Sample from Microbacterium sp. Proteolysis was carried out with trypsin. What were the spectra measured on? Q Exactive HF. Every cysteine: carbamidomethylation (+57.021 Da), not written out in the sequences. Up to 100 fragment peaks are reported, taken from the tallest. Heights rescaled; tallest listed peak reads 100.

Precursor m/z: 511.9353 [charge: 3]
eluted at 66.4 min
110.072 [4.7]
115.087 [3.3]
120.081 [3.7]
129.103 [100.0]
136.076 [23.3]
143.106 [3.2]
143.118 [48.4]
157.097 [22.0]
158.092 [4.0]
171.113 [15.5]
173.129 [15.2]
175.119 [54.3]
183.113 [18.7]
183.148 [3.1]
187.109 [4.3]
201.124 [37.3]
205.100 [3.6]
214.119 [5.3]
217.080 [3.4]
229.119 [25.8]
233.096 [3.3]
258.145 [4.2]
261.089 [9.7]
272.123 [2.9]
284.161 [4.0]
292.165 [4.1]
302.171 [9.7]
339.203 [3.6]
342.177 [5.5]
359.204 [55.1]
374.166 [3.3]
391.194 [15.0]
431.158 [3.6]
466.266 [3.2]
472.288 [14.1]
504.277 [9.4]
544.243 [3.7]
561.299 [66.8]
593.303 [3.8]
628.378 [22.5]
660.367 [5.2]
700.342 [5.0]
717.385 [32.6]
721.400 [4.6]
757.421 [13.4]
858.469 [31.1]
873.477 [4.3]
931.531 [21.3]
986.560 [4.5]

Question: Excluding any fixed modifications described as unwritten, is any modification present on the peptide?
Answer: None to report.

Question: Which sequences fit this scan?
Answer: METSIVGVGVGITDR
Chance of being right: 99%
Other possibilities: none

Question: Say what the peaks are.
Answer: 158.092 -> y1-17 | 175.119 -> y1 | 214.119 -> GVG internal | 233.096 -> a2 | 261.089 -> b2 | 284.161 -> TSI-18 internal | 302.171 -> TSI internal | 374.166 -> y3-17 | 391.194 -> y3 | 431.158 -> b4-18 | 504.277 -> y4 | 544.243 -> b5-18 | 561.299 -> y5 | 660.367 -> y6 | 717.385 -> y7 | 873.477 -> y9

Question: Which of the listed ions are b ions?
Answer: b2.

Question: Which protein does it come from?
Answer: Ribosome hibernation promoting factor (raiA, A0AAD3X458, Microbacterium maritypicum), residues 1 to 15; number of other genes with the same peptide: 1.